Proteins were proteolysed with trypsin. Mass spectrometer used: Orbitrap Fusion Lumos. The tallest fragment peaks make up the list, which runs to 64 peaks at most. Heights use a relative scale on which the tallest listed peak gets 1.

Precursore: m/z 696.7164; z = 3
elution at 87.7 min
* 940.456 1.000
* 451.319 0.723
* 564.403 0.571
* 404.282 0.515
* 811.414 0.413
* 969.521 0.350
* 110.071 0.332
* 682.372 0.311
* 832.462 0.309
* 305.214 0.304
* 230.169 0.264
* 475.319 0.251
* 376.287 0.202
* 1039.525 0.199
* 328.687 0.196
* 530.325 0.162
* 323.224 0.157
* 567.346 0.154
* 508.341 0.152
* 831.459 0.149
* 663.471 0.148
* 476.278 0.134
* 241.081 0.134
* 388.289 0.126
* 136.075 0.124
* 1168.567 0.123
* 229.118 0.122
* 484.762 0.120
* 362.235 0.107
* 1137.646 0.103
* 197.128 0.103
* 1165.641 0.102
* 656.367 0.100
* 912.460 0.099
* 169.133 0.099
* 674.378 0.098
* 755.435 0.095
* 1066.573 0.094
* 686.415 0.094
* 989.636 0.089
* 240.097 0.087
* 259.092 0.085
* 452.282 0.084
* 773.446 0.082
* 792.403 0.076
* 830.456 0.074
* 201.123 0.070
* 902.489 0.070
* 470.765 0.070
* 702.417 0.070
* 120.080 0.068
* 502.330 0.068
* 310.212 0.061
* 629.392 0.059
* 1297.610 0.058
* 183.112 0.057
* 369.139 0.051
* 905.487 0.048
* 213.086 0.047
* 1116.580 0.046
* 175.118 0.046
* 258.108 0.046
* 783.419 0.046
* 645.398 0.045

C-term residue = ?
The residue is lysine (K).

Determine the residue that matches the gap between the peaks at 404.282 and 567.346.
It works out to 163.064, which fits tyrosine (Y) (residue mass 163.063).

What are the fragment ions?
y1 +K(tmtpro) 451.319
y2 +L 564.403
y3 +V 663.471
b1 +(tmtpro)-V 404.282
b2 +Y 567.346
b3 +D 682.372
b4 +E 811.414
b5 +E 940.456
b6 +V 1039.525
b7 +E 1168.567
b8 +E 1297.610
a1 376.287
a4 783.419
a5 912.460
internal EV-CO 201.123
internal EV 229.118
internal EQ-H2O 240.097
internal EE-H2O 241.081
internal EQ 258.108
internal EE 259.092
imm. Y 136.075
whole tag 305.214

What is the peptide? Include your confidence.
(tmtpro)-VYDEEVEEQVLK(tmtpro)
Assignment confidence: 0.99

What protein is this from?
WASH complex subunit 2 (Washc2, Q6PGL7), residues 98 to 109.

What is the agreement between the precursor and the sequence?
Referenced to the computed m/z of 696.7167, the error is -0.5 ppm.

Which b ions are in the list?
b1, b2, b3, b4, b5, b6, b7 and b8.

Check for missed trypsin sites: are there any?
The peptide contains none.